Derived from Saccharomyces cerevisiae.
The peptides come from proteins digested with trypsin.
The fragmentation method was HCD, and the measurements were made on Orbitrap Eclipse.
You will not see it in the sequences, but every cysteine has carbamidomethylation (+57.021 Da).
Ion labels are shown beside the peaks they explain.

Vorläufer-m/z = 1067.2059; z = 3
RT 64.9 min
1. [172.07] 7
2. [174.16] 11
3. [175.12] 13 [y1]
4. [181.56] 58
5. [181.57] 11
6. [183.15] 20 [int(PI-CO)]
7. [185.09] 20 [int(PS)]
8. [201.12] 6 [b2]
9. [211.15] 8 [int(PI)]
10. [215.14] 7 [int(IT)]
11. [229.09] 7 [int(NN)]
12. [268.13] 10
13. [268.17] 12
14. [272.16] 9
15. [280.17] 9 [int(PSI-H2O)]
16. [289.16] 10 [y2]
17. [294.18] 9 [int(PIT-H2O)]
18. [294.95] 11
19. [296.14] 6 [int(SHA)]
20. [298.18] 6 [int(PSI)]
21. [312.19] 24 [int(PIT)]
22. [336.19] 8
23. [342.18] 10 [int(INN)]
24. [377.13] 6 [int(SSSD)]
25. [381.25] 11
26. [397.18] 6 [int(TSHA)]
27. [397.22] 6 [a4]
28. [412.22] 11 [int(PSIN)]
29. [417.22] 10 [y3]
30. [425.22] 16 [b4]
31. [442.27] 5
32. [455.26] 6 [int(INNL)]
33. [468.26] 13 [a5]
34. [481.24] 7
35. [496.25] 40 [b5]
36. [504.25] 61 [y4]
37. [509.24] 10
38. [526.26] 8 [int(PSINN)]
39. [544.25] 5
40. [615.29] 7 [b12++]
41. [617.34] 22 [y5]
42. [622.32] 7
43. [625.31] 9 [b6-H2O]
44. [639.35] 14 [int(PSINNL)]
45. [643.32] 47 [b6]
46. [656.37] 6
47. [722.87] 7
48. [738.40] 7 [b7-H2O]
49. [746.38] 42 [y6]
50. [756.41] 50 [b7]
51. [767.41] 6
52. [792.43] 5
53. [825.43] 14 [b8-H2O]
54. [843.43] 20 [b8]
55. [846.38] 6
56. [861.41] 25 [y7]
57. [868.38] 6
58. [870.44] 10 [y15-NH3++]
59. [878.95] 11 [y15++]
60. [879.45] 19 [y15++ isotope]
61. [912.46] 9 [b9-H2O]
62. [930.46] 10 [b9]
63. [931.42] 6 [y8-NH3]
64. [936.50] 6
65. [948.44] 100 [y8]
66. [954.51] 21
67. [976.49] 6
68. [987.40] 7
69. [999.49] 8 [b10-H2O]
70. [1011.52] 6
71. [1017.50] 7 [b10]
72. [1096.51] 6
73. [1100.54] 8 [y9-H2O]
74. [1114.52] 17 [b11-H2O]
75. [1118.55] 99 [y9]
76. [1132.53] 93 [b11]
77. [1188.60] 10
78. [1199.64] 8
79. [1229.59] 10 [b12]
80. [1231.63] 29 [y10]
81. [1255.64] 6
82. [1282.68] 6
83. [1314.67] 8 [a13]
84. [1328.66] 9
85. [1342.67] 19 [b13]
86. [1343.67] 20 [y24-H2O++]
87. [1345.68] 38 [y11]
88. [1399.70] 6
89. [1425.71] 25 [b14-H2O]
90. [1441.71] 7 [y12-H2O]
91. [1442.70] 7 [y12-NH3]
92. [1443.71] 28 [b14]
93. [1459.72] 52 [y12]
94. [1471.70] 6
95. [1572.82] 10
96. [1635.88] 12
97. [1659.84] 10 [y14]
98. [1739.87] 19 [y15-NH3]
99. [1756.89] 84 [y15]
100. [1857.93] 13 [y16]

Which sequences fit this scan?
VTSHAFISSSDPITPSINNLK[Acetyl]SDEISQNR (99%)